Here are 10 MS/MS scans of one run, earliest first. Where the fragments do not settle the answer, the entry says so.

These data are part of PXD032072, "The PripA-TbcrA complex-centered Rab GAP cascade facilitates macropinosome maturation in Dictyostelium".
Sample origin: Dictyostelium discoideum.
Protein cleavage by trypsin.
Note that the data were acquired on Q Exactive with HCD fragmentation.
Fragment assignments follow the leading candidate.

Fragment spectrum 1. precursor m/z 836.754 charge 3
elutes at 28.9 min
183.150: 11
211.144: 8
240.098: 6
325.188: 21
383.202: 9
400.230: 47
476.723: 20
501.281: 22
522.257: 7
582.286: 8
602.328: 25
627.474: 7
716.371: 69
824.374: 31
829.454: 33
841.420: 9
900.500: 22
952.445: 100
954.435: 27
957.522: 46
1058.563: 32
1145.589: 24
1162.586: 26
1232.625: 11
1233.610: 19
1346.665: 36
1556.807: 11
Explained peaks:
400.230 → y3
501.281 → y4
602.328 → y5
716.371 → y6
829.454 → y7
900.500 → y8
957.522 → y9
1058.563 → y10
1145.589 → y11
1232.625 → y12
1346.665 → y13
1556.807 → y15
522.257 → b4
824.374 → b7
952.445 → b8
476.723 → b8++
1162.586 → b10
383.202 → y3-NH3
183.150 → internal PL-CO
211.144 → internal PL
325.188 → internal PLN
ID: KYSE[Methyl]SSQQPLNSSTGAINTTPQR (prob. 75%); or K[Methyl]YSESSQQPLNSSTGAINTTPQR (prob. 15%)
Localization is not certain.
Organism: Dictyostelium discoideum

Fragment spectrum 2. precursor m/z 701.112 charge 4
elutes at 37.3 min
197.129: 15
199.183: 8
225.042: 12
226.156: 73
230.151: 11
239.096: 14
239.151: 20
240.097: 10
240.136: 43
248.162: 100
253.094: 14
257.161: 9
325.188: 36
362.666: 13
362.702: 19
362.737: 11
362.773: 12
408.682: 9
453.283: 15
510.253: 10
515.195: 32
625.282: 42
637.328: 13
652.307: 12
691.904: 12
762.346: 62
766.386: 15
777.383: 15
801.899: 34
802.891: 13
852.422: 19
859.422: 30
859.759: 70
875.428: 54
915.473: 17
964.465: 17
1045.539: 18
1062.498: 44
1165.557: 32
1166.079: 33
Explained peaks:
248.162 → y2
510.253 → y4
625.282 → y5
762.346 → y6
875.428 → y7
1045.539 → y9
652.307 → y11++
1062.498 → y19++
859.422 → y23+++
226.156 → b2
230.151 → y2-H2O
197.129 → internal PV
253.094 → internal HD
257.161 → internal QK
325.188 → internal PVQ
453.283 → internal KPVQ
859.759 → y23+++ M+1
ID: PKPVQKPVSHDGIDEEAVLHDFDTK (prob. 90%)
Share of listed intensity explained: 59% | Organism: Dictyostelium discoideum

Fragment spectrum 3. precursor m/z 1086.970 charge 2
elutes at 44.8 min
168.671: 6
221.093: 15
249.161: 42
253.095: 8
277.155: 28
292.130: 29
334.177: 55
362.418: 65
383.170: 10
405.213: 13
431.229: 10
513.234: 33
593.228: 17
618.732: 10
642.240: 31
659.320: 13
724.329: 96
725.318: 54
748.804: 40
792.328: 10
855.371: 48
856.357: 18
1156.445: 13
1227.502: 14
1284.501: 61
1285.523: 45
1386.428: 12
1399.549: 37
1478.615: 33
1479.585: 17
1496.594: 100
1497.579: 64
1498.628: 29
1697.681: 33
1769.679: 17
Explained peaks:
513.234 → y4
724.329 → y6
855.371 → y7
1156.445 → y10
1227.502 → y11
1284.501 → y12
1399.549 → y13
1496.594 → y14
748.804 → y14++
792.328 → y15++
1697.681 → y17
277.155 → b2
334.177 → b3
405.213 → b4
1479.585 → y14-NH3
659.320 → b8-H2O
249.161 → a2
221.093 → internal YG
253.095 → internal HD
292.130 → internal YGA
ID: LYGAAGGSPN[Deamidated]GAGEDMPNHDEL (prob. 90%)
Share of listed intensity explained: 62% | Organism: Dictyostelium discoideum

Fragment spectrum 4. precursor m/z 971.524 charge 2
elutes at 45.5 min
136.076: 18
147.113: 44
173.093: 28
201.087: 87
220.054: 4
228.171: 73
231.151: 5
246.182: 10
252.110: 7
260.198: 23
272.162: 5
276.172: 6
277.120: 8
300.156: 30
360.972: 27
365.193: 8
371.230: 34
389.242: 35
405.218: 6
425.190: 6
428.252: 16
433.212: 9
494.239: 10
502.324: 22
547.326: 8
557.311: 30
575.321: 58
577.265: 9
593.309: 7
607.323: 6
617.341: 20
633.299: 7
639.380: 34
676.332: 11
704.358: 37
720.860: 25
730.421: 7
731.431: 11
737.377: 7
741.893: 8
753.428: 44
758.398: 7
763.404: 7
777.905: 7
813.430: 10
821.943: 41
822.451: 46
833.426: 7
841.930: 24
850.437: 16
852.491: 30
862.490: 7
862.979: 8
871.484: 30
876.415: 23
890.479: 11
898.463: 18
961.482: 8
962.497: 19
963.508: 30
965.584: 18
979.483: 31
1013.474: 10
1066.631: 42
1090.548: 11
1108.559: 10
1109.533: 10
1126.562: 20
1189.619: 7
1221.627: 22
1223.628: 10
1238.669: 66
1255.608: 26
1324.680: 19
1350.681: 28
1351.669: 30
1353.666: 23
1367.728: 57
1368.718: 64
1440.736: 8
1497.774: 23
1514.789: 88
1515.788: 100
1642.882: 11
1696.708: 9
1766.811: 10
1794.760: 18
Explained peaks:
147.113 → y1
260.198 → y2
389.242 → y3
502.324 → y4
639.380 → y5
753.428 → y6
852.491 → y7
965.584 → y8
1066.631 → y9
1238.669 → y11
1367.728 → y12
1514.789 → y13
1642.882 → y14
821.943 → y14++
871.484 → y15++
201.087 → b2
300.156 → b3
428.252 → b4
575.321 → b5
704.358 → b6
876.415 → b8
1090.548 → b10
1189.619 → b11
1440.736 → b13
720.860 → b13++
841.930 → b15++
898.463 → b16++
371.230 → y3-H2O
1221.627 → y11-NH3
1350.681 → y12-NH3
1497.774 → y13-NH3
813.430 → y14-NH3++
862.979 → y15-NH3++
557.311 → b5-H2O
173.093 → a2
272.162 → a3
547.326 → a5
962.497 → precursor-H2O++
228.171 → internal VK
252.110 → internal NH
276.172 → internal KF
277.120 → internal FE
365.193 → internal NHI
405.218 → internal KFE
494.239 → internal NHIE
822.451 → y14++ M+1
1515.788 → y13 M+1
ID: AEVKFEGDTLVNHIELK (prob. 75%); or another sequence or form (prob. 25%)

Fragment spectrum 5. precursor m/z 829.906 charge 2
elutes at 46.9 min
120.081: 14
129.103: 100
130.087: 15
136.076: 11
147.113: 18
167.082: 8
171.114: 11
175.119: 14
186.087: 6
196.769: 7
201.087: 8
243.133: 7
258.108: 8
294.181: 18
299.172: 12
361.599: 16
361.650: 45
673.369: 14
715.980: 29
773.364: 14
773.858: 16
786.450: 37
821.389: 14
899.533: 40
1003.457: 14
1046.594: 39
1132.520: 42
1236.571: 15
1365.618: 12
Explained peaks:
147.113 → y1
294.181 → y2
1003.457 → y9
1132.520 → y10
773.364 → y14++
171.114 → b2
299.172 → b3
1236.571 → b12
1365.618 → b13
129.103 → y1-H2O
130.087 → y1-NH3
821.389 → precursor-NH3++
120.081 → imm F
ID: IGQEVEATTLGDEFK with a sodium ion in place of a proton (+21.982 Da); the site is not settled (prob. 90%)
Organism: Dictyostelium discoideum

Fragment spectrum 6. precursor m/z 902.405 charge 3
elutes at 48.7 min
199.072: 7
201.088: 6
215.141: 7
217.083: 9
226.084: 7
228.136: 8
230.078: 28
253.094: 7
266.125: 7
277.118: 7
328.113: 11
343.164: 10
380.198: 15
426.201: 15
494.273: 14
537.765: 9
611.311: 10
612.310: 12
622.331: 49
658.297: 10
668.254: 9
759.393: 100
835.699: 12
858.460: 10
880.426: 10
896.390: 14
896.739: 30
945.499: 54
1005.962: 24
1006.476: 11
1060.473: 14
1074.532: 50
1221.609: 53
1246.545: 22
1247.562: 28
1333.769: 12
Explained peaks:
494.273 → y4
622.331 → y5
759.393 → y6
380.198 → y6++
858.460 → y7
945.499 → y8
1074.532 → y9
537.765 → y9++
1221.609 → y10
611.311 → y10++
1005.962 → y17++
217.083 → b2
199.072 → b2-H2O
328.113 → b3-H2O
896.390 → precursor-H2O+++
896.739 → precursor-NH3+++
201.088 → internal EA
253.094 → internal N[Deamidated]H
266.125 → internal HQ
277.118 → internal FE
ID: ESEAYN[Deamidated]HDSYSSIFESVHQTAFR (prob. 50%); or ESEAYNHDSYSSIFESVHQTAFR as its M+1 isotope (prob. 35%)
A deamidated peptide is hard to tell from a heavier isotope of the unmodified one.
Organism: Dictyostelium discoideum

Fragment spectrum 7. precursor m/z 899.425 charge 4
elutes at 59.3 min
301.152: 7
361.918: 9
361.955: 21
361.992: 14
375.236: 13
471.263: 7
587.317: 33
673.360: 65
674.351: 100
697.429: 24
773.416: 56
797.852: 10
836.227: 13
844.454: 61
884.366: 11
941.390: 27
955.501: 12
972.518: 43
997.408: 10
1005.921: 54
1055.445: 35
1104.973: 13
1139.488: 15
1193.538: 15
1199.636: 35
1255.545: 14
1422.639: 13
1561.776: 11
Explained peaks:
375.236 → y3
587.317 → y5
674.351 → y6
773.416 → y7
844.454 → y8
972.518 → y9
1199.636 → y11
1193.538 → b11
1422.639 → b14
797.852 → b16++
941.390 → b19++
1005.921 → b20++
1055.445 → b21++
1104.973 → b22++
955.501 → y9-NH3
997.408 → b20-NH3++
1139.488 → b23-H2O++
301.152 → internal SVN
ID: DGSIFHHGDNLTGAGDGDDEVVSVNLQAVSPDVTR as its M+1 isotope (prob. 60%); or DGSIFHHGDNLTGAGDGDDEVVSVN[Deamidated]LQAVSPDVTR (prob. 30%)
A deamidated peptide is hard to tell from a heavier isotope of the unmodified one.
Organism: Dictyostelium discoideum

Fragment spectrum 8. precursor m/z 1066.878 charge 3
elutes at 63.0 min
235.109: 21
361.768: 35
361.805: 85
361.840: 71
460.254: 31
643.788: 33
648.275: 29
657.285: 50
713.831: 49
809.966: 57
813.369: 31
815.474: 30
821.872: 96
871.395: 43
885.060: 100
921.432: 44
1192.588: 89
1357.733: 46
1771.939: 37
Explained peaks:
460.254 → y4
815.474 → y7
1357.733 → y12
1771.939 → y16
235.109 → b2
657.285 → b11++
713.831 → b12++
821.872 → b14++
871.395 → b15++
648.275 → b11-H2O++
ID: SFSQPNHQYSHLSEVVESVNLLIEANQK as its M+1 isotope (prob. 90%)
Share of listed intensity explained: 44% | Organism: Dictyostelium discoideum

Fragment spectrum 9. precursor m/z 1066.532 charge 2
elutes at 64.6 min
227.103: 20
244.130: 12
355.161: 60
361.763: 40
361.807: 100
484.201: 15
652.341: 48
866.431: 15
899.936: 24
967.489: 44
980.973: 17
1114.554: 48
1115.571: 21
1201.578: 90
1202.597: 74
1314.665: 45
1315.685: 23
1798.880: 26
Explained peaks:
652.341 → y5
866.431 → y7
967.489 → y8
1114.554 → y9
1201.578 → y10
1314.665 → y11
980.973 → y16++
227.103 → internal PE
355.161 → internal PEQ
484.201 → internal PEQE
ID: AVYPEQELSFTVDQFTTR as its M+1 isotope (prob. 90%)
Share of listed intensity explained: 56% | Organism: Dictyostelium discoideum

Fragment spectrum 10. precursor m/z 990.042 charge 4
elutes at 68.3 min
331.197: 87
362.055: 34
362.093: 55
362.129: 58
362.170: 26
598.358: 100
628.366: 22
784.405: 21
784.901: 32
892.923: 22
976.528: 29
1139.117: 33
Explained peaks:
331.197 → y3
598.358 → y6
628.366 → b6
784.405 → b15++
976.528 → b19++
784.901 → b15++ M+1
ID: SLGIKEPFEGGPFHALTVAASSSKPFNIAGAYIPVAPSK as its M+1 isotope (prob. 45%); or SLGIKEPFEGGPFHALTVAASSSKPFN[Deamidated]IAGAYIPVAPSK (prob. 10%); or another sequence or form (prob. 45%)
A deamidated peptide is hard to tell from a heavier isotope of the unmodified one.